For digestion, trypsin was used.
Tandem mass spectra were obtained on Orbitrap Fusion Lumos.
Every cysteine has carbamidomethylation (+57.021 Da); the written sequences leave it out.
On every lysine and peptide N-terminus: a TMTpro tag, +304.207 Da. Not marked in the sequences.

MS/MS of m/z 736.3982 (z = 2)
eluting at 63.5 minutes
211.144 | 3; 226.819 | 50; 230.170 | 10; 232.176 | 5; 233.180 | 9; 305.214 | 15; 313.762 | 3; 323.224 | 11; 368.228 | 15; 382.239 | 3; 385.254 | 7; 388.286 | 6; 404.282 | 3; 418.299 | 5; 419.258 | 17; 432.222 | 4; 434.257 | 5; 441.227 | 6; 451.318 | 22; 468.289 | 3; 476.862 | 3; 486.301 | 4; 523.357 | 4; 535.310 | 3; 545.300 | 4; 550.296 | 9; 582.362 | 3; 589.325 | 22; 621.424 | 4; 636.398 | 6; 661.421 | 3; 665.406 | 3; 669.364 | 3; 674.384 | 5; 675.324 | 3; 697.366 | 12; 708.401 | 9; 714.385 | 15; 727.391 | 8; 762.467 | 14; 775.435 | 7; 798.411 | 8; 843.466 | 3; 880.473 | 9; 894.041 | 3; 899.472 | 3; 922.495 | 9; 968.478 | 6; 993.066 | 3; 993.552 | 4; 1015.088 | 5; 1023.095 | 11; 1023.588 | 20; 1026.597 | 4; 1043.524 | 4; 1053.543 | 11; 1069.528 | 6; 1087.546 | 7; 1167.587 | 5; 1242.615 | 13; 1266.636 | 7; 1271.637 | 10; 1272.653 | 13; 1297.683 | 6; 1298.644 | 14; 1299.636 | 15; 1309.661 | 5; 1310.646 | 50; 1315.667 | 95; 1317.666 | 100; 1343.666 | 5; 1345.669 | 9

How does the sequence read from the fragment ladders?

Charge 2+ and m/z 736.3982 put the neutral mass of the precursor at 1470.782 Da.

y ladder as read from the C-terminus, with water plus a proton (19.018) as the base:
y(n) 385.254: +366.236 = a gap that this step does not resolve
y(n) 486.301: +101.047 = T
y(n) 674.384: +188.083 = a gap, perhaps S + T
y(n) 775.435: +101.051 = T
y(n) 922.495: +147.060 = F
y(n) 1053.543: +131.048 = M
Subtract the last y ion from the whole peptide (MH+): 418.25 = N with the terminal +304.21

b ions read from the N-terminal end; the starting point is a proton (1.007):
b1 419.258: +418.251 = N with the terminal +304.21
b2 550.296: +131.038 = M
b3 697.366: +147.070 = F
b4 798.411: +101.045 = T
b5 899.472: +101.061 = T
b7 1087.546: +188.074 = a gap, perhaps G + M, or S + T
b9 1297.683: +210.137 = a gap, perhaps L/I + P
How far from the last b ion to MH+ minus water? 156.10 = R

b 899.472 plus y 486.301 differs from the neutral mass plus two protons by 87.02 = S

Combined: NMFTTST<210.137>R. These steps give only the mass of each gap.

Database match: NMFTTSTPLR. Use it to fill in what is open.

- PL: calculated 210.137, observed 210.137
Total: 1470.783 Da calculated, 1470.782 Da from the precursor.

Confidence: 0.99
Assigned peaks:
b1: 419.258
y3-17: 368.228
whole tag: 305.214
b3: 697.366
y9: 1053.543
b2: 550.296
y8: 922.495
b4: 798.411
parent-18^2: 727.391
y7: 775.435
b7: 1087.546
y3: 385.254
b6-18: 968.478
b7-18: 1069.528
b9: 1297.683
y6: 674.384
b8-17: 1167.587
y4: 486.301
a3: 669.364
b5: 899.472
y4-18: 468.289